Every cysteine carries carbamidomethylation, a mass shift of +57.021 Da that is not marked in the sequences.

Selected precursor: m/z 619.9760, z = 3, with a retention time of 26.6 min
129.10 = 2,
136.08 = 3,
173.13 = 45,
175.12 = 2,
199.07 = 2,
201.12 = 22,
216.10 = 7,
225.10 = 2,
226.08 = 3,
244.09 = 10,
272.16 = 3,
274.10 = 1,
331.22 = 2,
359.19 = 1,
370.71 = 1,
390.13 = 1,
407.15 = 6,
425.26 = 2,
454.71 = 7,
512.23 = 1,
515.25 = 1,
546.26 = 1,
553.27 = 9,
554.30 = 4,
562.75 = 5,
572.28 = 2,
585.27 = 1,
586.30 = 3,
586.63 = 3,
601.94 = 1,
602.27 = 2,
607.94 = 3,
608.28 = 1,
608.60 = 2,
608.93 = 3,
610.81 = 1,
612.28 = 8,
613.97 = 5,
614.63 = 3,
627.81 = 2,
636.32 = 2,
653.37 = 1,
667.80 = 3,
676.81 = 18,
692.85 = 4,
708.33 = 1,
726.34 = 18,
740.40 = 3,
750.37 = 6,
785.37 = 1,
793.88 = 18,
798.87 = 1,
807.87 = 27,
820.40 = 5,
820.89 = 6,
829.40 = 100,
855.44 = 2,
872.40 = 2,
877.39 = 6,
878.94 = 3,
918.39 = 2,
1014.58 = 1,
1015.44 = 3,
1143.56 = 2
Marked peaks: y(1) at 175.12 | y(3) at 425.26 | y(4) at 554.30 | y(5) at 653.37 | y(6) at 740.40 | y(6)(2+) at 370.71 | y(7) at 855.44 | y(9) at 1143.56 | y(9)(2+) at 572.28 | y(10)(2+) at 636.32 | y(11)(2+) at 692.85 | y(12)(2+) at 750.37 | y(13)(2+) at 793.88 | y(14)(2+) at 829.40 | y(14)(3+) at 553.27 | y(15)(2+) at 878.94 | b(2) at 201.12 | b(3) at 272.16 | b(4) at 359.19 | y(13)-17(2+) at 785.37 | y(14)-18(2+) at 820.40 | y(14)-17(2+) at 820.89 | b(13)-18(2+) at 708.33 | a(2) at 173.13 | precursor-18(3+) at 613.97 | ASD internal at 274.10
Suggested sequence: TVASDLQKCDSVEHLR (confidence 99%)
PTMs: only the fixed ones | Elemental formula: C76H128N24O28S | Theoretical neutral mass: 1856.9051 Da | Error: +0.6 ppm | Intensity explained: 60% | Bond coverage: 13 of 15 | Residues whose order the peaks leave open: K8-C9, H14-L15

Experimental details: Sample conditions: run type: standard. Method used for fragmentation: HCD. No biological sample was used; the peptides were synthesised.